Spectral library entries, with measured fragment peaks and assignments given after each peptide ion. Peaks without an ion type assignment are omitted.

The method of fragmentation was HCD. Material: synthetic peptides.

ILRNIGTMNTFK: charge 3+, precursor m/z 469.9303
120.081|16 immonium F
129.102|12 y1-H2O+
130.086|6 y1-NH3+
143.118|6 internal IG-CO
147.113|15 y1+
171.113|6 internal IG
199.180|21 a2+
227.175|7 b2+
249.163|3 b4++
294.181|13 y2+
320.660|4 y5++
325.703|3 b6-NH3++
334.215|4 b6++
383.276|4 b3+
384.235|3 internal LRN
390.689|9 y7-H2O++
395.229|12 y3+
441.252|4 b8-H2O++
463.927|77 parent-H2O+++
491.262|3 y4-H2O+
492.249|8 y4-NH3+
497.320|41 b4+
509.270|35 y4+
548.801|5 b10-H2O++
582.308|27 y10-H2O++
582.409|6 a5+
591.308|48 y10++
610.405|11 b5+
638.845|80 y11-H2O++
640.312|40 y5+
647.850|100 y11++
667.425|19 b6+
741.360|32 y6+
750.462|5 b7-H2O+
768.474|10 b7+
780.370|17 y7-H2O+
798.382|32 y7+
Reliability: 0.99

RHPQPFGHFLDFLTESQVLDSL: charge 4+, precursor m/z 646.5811
102.054|15 immonium E
110.072|30 immonium H
120.081|65 immonium F
132.102|22 y1+
185.164|14 internal VL-CO
198.085|11 internal SQ-H2O
201.122|23 y2-H2O+
203.065|15 internal DS
203.101|11 internal TE-CO
213.158|12 internal VL
215.138|11 internal LT
216.099|19 internal SQ
219.134|41 y2+
229.118|12 internal LD
231.096|12 internal TE
294.168|23 b2+
316.149|11 y3-H2O+
444.891|12 b11+++
445.223|13 b11+++ M+1
479.242|29 b8++
519.278|28 b4+
552.777|26 b9++
609.322|16 b10++
666.833|100 b11++
740.369|77 b12++
763.399|12 b6+
796.908|46 b13++
838.428|41 b14-H2O++
847.437|10 b14++
847.933|13 b14++ M+1
946.474|11 b16-H2O++
946.960|10 b16-NH3++
1019.503|10 b17++
Reliability: 0.99

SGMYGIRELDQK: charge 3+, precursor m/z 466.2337
117.066|12 a2+
129.102|13 y1-H2O+
130.086|3 y1-NH3+
136.076|8 immonium Y
145.061|16 b2+
147.113|9 y1+
161.073|2 internal GM-CO
189.068|2 internal GM
257.160|16 y2-H2O+
258.091|2 b3-H2O+
258.144|24 y2-NH3+
267.115|7 internal MY-CO
275.171|29 y2+
276.101|9 b3+
295.112|2 internal MY
390.198|2 y3+
394.717|2 y6++
418.216|4 y10+++
451.259|2 y7++
460.230|4 parent-H2O+++
479.769|34 y8++
503.280|2 y4+
514.264|2 internal RELD
552.294|2 y9-H2O++
552.788|7 y9-NH3++
561.300|100 y9++
618.311|3 y10-NH3++
626.821|55 y10++
646.820|2 y11-NH3++
655.331|59 y11++
941.500|2 y8-NH3+
958.527|3 y8+
Reliability: 0.99